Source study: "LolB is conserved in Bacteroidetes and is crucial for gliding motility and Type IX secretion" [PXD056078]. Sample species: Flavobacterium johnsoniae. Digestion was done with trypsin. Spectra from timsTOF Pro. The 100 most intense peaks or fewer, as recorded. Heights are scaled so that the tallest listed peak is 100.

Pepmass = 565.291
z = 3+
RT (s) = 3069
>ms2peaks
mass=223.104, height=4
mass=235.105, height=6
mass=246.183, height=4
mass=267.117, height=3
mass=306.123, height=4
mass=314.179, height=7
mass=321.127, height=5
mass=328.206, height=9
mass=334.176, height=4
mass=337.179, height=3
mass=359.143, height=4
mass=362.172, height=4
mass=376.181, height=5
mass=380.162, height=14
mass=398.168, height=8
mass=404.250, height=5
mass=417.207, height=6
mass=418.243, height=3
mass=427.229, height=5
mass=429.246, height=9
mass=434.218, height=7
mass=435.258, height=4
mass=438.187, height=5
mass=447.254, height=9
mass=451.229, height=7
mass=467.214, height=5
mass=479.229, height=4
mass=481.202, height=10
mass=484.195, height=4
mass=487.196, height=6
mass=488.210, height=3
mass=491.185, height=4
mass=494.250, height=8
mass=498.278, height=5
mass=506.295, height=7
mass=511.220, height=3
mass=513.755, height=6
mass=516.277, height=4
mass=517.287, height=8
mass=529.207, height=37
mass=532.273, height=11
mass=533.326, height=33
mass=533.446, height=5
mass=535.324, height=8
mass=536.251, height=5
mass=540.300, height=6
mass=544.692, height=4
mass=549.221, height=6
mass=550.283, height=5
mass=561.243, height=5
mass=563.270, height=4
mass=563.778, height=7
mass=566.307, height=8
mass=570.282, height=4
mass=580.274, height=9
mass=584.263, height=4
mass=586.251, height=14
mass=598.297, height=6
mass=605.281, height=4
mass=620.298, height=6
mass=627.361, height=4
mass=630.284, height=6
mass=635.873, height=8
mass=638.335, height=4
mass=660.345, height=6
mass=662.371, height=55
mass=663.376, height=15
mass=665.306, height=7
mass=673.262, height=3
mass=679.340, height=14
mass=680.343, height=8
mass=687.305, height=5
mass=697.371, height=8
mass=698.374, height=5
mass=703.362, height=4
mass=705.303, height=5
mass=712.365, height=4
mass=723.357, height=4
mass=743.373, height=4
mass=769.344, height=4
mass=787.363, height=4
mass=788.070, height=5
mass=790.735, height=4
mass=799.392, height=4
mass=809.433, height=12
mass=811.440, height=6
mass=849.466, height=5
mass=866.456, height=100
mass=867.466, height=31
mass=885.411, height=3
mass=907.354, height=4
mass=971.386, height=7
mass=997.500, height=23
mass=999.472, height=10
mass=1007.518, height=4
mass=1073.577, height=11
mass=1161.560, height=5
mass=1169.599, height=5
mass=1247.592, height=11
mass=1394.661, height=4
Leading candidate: SLVFSYMGFETSVVK (confidence 99%)
Mods: none
Molecular formula: C79H120N16O23S
Share of listed intensity explained: 45%
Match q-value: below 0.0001
Protein match: SusC-like TonB-dependent receptor (Fjoh_4814, A5FAF5)
Taxon: Flavobacterium johnsoniae
Precursor neutral mass: 1692.851 Da
Residues whose order the peaks leave open: S1-V3, S5-Y6, T11-V13, V14-K15
Annotation: 246.183: y2, 334.176: int(VFS), 398.168: int(FSY), 429.246: b4-H2O, 447.254: b4, 516.277: b5-H2O, 529.207: int(FSYM), 533.326: y5, 662.371: y6, 663.376: y6 iso1, 679.340: b6-H2O, 680.343: b6-H2O iso1, 809.433: y7, 866.456: y8, 867.466: y8 iso1, 885.411: b8, 997.500: y9, 1247.592: y11, 1394.661: y12